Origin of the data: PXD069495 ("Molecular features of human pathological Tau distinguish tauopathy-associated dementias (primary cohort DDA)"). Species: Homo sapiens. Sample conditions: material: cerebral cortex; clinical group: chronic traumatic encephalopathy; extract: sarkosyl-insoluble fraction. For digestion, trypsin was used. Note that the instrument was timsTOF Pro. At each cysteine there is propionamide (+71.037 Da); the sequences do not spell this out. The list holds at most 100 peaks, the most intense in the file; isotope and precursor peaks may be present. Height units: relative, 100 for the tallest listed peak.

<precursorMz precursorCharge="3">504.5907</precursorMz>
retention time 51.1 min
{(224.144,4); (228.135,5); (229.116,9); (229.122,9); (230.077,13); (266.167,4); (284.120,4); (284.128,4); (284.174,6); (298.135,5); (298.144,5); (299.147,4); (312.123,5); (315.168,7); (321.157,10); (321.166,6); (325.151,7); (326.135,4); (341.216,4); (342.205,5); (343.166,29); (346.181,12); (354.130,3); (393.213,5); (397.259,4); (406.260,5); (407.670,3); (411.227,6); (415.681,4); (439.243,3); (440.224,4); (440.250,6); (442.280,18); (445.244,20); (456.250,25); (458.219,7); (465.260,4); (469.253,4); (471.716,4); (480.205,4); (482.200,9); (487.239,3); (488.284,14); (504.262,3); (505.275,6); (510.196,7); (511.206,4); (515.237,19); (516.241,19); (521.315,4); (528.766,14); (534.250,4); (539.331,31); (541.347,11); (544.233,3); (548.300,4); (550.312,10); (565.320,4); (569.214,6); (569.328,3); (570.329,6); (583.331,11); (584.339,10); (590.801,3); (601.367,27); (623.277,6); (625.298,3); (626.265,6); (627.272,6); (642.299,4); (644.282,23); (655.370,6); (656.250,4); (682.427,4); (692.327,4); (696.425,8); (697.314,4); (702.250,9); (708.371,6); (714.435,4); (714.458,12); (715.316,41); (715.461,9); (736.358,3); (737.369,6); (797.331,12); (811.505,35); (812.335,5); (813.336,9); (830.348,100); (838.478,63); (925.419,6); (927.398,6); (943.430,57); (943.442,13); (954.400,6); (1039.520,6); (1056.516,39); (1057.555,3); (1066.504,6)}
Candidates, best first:
1. LDNILLDAEGHCK | 0.99
Modified residues: only the fixed ones | Formula: C64H106N18O22S | Theoretical neutral mass: 1510.7450 Da | Error: +3.5 ppm | Backbone bonds with an ion: 10 of 12 | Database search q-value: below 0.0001 | Source protein: Protein kinase C epsilon type (PRKCE, Q02156) | Residues: 535-547 | Taxon: Homo sapiens | Observed mass: 1510.750 Da | Residues the ladder does not order: L1-D2, C12-K13
Annotated peaks:
mz,ion
321.157,y(2) +CK
458.219,y(3) +H
515.237,y(4) +G
644.282,y(5) +E
715.316,y(6) +A
830.348,y(7) +D
415.681,y(7) 2+
943.430,y(8) +L
1056.516,y(9) +L
528.766,y(9) 2+
229.116,b(2) +LD
343.166,b(3) +N
456.250,b(4) +I
569.328,b(5) +L
682.427,b(6) +L
626.265,y(5)-H2O
697.314,y(6)-H2O
812.335,y(7)-H2O
813.336,y(7)-NH3
925.419,y(8)-H2O
325.151,b(3)-H2O
326.135,b(3)-NH3
315.168,a(3)
228.135,internal NI
230.077,internal DN
341.216,internal NIL
342.205,internal LLD